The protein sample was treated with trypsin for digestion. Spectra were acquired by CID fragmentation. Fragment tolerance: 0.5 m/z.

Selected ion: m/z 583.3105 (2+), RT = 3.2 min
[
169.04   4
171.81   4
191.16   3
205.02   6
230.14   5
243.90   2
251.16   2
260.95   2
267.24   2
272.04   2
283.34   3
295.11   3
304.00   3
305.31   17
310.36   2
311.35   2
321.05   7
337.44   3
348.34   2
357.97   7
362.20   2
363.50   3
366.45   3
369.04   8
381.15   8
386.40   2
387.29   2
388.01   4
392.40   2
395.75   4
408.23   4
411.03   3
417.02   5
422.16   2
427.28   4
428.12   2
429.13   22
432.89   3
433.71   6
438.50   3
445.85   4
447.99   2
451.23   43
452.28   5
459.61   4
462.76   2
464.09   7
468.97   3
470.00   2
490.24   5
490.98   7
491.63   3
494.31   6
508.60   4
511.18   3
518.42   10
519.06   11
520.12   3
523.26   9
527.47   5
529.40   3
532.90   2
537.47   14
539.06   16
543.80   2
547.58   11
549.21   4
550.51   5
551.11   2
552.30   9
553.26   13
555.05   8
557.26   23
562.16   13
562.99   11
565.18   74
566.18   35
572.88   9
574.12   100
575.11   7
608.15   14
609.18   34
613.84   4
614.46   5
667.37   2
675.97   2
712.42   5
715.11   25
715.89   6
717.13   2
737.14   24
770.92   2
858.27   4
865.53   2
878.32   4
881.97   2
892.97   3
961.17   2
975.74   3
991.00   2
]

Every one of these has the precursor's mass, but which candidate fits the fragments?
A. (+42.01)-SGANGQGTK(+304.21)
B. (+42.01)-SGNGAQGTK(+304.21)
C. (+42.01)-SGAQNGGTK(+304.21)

B fits best. Tally of matched b and y ions: 11 for A, 14 for B and 9 for C.

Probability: 99%
Explained peaks: 574.12 -> precursor-H2O^2; 451.23 -> y1; 609.18 -> y3; 715.11 -> b8; 737.14 -> y4; 557.26 -> b6; 429.13 -> b5; 539.06 -> b6-H2O; 519.06 -> y8^2; 552.30 -> y2; 369.04 -> y4^2; 357.97 -> b4; 452.28 -> y1+i; 169.04 -> b2-H2O; 411.03 -> b5-H2O